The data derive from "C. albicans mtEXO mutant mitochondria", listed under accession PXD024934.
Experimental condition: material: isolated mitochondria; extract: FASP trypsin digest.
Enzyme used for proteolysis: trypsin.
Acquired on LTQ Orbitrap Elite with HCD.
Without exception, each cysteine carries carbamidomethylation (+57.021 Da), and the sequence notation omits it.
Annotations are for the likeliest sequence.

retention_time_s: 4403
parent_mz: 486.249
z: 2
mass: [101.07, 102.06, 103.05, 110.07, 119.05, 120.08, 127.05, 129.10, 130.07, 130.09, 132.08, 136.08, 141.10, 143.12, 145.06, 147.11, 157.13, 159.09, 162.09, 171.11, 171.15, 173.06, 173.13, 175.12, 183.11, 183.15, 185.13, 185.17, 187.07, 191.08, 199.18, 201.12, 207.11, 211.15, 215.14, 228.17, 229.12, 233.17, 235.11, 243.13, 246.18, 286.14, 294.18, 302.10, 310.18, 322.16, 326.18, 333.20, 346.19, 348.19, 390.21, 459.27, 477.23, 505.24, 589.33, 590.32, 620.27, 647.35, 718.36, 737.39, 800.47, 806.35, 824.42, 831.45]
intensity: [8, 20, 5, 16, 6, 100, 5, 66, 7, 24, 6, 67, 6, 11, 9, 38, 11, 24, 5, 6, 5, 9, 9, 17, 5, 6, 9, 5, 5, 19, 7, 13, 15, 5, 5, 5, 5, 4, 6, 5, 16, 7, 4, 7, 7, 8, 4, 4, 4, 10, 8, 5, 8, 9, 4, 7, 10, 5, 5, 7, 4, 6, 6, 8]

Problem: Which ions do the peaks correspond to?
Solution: 147.11 y1 +K, 348.19 y4 +GGS, 477.23 y5 +E, 590.32 y6 +L, 737.39 y7 +F, 824.42 y8 +S, 235.11 b2 +FS, 129.10 y1-H2O, 130.09 y1-NH3, 207.11 a2, 102.06 E immonium, 120.08 F immonium

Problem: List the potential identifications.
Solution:
1. FSFLEGGSK	high

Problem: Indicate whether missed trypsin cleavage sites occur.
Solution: The peptide contains none.

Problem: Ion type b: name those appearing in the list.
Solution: b2.